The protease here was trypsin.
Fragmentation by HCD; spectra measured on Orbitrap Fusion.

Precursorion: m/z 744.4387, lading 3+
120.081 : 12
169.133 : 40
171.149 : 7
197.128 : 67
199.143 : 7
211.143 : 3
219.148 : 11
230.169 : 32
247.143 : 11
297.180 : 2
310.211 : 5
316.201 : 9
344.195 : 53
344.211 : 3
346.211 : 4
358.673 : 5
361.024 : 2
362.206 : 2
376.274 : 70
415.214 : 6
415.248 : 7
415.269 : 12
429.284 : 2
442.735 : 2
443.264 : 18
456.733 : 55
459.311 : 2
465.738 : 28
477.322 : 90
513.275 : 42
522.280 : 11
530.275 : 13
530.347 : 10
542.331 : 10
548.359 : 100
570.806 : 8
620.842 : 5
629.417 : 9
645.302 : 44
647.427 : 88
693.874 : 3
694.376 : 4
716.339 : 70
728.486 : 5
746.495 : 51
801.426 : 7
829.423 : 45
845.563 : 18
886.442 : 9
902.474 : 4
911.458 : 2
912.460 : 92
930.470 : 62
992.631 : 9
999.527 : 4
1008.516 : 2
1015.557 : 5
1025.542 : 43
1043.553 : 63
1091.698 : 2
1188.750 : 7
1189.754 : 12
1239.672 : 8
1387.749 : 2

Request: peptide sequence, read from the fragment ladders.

The precursor ion (m/z 744.4387, charge 3+) has a neutral mass of 2230.294 Da.

The y ladder begins at 19.018 (water plus a proton) and is read from the C-terminus:
y1 376.274: +357.256 = K(+229.16)
y2 477.322: +101.048 = T
y3 548.359: +71.037 = A
y4 647.427: +99.068 = V
y5 746.495: +99.068 = V
y6 845.563: +99.068 = V
y7 992.631: +147.068 = F
y8 1091.698: +99.067 = V
y9 1188.750: +97.052 = P
Interval from the last y ion to the full peptide (MH+): 1042.55 = unidentified residues

The b ions, taken from the N-terminus, build up from a proton (1.007):
b1 344.211: +343.204 = N with the terminal +229.16
b2 415.248: +71.037 = A
b3 530.275: +115.027 = D
b4 645.302: +115.027 = D
b5 716.339: +71.037 = A
b6 829.423: +113.084 = L/I
b7 930.470: +101.047 = T
b8 1043.553: +113.083 = L/I
b10 1239.672: +196.119 = a mass that would fit P + V

Spectrum assigned to [+229.1629]-NADDALTLPVFVVVATK[+229.1629] (calc. 2230.298 Da). Caveat: nothing in these steps tells L from I.

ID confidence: secure, 99%
Annotation:
120.081 imm. F
169.133 internal PV-CO
171.149 internal VV-CO
197.128 internal PV
199.143 internal VV
211.143 internal LP
219.148 internal VF-CO
230.169 whole tag
247.143 internal VF
310.211 internal LPV
344.195 internal PVF
344.211 b1
346.211 internal VFV
376.274 y1
415.248 b2
443.264 internal PVFV
459.311 y2-H2O
477.322 y2
530.275 b3
530.347 y3-H2O
542.331 internal PVFVV
548.359 y3
629.417 y4-H2O
645.302 b4
647.427 y4
716.339 b5
728.486 y5-H2O
746.495 y5
801.426 a6
829.423 b6
845.563 y6
902.474 a7
912.460 b7-H2O
930.470 b7
992.631 y7
1015.557 a8
1025.542 b8-H2O
1043.553 b8
1091.698 y8
1188.750 y9
1239.672 b10